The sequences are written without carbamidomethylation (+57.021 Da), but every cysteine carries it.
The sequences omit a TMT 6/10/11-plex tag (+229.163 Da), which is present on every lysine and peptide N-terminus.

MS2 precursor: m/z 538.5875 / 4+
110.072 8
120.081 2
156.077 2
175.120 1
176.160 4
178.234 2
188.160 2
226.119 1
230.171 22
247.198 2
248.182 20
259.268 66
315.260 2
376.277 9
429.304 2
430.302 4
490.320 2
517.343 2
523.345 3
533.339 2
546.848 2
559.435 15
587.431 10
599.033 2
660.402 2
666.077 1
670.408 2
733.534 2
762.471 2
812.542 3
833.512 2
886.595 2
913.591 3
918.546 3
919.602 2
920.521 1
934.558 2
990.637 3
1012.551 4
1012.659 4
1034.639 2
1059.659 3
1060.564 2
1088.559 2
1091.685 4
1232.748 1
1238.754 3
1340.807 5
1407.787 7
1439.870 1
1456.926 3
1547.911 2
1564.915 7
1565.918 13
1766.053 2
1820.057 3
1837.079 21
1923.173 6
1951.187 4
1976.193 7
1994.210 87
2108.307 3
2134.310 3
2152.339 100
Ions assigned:
230.171 intact tag
559.435 a1
1565.918 y10 isotope
587.431 b1
376.277 y1
1564.915 y10
1091.685 y6
1238.754 y7
913.591 b4
990.637 y5
812.542 b3
919.602 y4
670.408 y8++
733.534 y2
120.081 imm F
1232.748 b7
Sequence: KPQTFTAGEKK
Certainty: strong
Modified residues: only the fixed ones | Elemental formula: C87[13C]16H171N19[15N]4O25 | Calculated monoisotopic mass: 2150.3235 Da | Precursor mass error: -1.2 ppm | Matched intensity: 19% | Backbone bonds with an ion: 8 of 10 | Neutral mass: 2150.321 Da | Order taken from the database: P2-Q3, G8-E9

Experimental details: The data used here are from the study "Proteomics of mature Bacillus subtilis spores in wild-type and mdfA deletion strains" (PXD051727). This sample is of Bacillus subtilis PY79 origin. The proteins underwent trypsin digestion. The peptides were measured on Orbitrap Fusion.